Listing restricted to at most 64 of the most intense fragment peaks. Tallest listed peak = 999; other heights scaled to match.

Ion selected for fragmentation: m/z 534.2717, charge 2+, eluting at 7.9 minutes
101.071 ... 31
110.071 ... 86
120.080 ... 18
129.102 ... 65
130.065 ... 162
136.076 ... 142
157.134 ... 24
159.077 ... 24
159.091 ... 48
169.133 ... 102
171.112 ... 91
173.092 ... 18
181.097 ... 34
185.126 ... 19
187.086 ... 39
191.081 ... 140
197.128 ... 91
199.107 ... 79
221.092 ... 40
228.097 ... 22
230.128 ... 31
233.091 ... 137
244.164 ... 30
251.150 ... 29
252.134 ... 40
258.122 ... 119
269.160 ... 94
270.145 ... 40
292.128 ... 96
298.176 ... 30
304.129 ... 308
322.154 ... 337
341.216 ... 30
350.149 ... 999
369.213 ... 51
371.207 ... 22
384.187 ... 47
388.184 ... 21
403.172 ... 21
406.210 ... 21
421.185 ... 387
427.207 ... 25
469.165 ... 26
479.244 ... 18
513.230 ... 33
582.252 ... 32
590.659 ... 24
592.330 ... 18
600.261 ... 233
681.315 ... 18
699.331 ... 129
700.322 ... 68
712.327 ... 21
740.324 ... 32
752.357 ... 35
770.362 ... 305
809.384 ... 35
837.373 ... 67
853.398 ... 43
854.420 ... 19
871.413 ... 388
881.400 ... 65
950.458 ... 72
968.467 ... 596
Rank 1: VPTAVSEDHL (0.99)
Formula: C46H74N12O17 | Calculated monoisotopic mass: 1066.5295 Da | Precursor mass error: -0.6 ppm | Measured neutral mass: 1066.529 Da
Fragment annotation:
110.071 → immonium H
169.133 → a2
197.128 → b2
251.150 → y2-H2O
252.134 → internal-PTA-H2O
269.160 → y2
270.145 → internal-PTA
298.176 → b3
341.216 → a4
369.213 → b4
384.187 → y3
427.207 → y8-H2O²⁺
469.165 → internal-SEDH
513.230 → y4
582.252 → y5-H2O
600.261 → y5
681.315 → y6-H2O
699.331 → y6
752.357 → y7-H2O
770.362 → y7
853.398 → y8-H2O
871.413 → y8
950.458 → y9-H2O
968.467 → y9

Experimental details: The digesting enzyme was trypsin. Instrument = Orbitrap Fusion Lumos.